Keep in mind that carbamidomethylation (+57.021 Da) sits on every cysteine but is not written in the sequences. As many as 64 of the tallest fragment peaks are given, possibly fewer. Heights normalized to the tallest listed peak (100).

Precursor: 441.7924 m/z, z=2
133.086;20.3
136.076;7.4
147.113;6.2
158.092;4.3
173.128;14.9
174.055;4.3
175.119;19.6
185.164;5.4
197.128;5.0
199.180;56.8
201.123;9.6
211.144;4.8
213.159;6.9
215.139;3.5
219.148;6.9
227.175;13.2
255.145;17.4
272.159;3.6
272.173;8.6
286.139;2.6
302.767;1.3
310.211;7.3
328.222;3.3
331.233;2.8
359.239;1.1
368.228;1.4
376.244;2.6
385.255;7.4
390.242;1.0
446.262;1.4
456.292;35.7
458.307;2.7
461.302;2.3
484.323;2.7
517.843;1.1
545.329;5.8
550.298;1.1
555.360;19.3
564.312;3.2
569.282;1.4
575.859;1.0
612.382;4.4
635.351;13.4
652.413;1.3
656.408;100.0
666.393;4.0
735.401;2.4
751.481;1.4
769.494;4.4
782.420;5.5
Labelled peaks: 656.408: y6 | 199.180: a2 | 456.292: y4 | 175.119: y1 | 555.360: y5 | 255.145: y2-NH3 | 173.128: int TV-CO | 227.175: b2 | 201.123: int TV | 272.173: y2 | 385.255: y3 | 310.211: b3-H2O | 197.128: int LT-H2O | 211.144: int LP | 769.494: y7 | 158.092: y1-NH3 | 272.159: int TVA | 215.139: int LT | 328.222: b3 | 376.244: y7-H2O²⁺ | 368.228: y3-NH3 | 751.481: y7-H2O
Ranked matches:
- LLTVALPR, 50%
- LITVALPR, 50%

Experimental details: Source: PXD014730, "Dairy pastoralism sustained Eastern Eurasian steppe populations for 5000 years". Sample conditions: organism: Homo sapiens (ancient); material: dental calculus; extract: demineralized, SP3 protein extraction. Proteins were proteolysed with trypsin. The instrument was Q Exactive.